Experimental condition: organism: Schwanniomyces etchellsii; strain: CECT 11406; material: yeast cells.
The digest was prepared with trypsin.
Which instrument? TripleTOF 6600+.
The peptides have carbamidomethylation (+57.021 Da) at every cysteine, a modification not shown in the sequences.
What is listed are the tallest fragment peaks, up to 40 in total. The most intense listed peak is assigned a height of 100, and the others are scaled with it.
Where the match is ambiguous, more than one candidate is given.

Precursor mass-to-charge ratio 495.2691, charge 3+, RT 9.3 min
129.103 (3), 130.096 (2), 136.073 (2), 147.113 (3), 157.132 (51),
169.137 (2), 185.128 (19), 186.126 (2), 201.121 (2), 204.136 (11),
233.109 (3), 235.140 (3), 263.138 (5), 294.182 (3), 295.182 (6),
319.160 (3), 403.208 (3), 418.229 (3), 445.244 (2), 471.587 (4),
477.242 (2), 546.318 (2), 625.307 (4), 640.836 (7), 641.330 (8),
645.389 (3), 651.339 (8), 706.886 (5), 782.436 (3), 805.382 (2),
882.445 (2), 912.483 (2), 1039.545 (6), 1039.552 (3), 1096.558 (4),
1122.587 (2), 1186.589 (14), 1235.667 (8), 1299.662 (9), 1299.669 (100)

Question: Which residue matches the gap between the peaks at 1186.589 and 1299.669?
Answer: Measured gap 113.080 versus residue mass 113.084: a match to leucine or isoleucine (L/I).

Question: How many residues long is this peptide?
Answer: A total of 13 residues.

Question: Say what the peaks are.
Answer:
| m/z | ion |
|---|---|
| 147.113 | y1 +K |
| 204.136 | y2 +G |
| 319.160 | y3 +D |
| 418.229 | y4 +V |
| 546.318 | y5 +K |
| 645.389 | y6 +V |
| 1039.552 | y9 +QEH |
| 1186.589 | y10 +M[+15.9949] |
| 1299.669 | y11 +L |
| 706.886 | y12++ +I |
| 471.587 | y12+++ |
| 185.128 | b2 +AI |
| 445.244 | b4 +LM[+15.9949] |
| 640.836 | b11++ |
| 129.103 | y1-H2O |
| 1122.587 | y10-CH4SO |
| 1235.667 | y11-CH4SO |
| 641.330 | y11-H2O++ |
| 157.132 | a2 |

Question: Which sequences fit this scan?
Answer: AILM[+15.9949]QEHVKVDGK
Est. probability: 0.99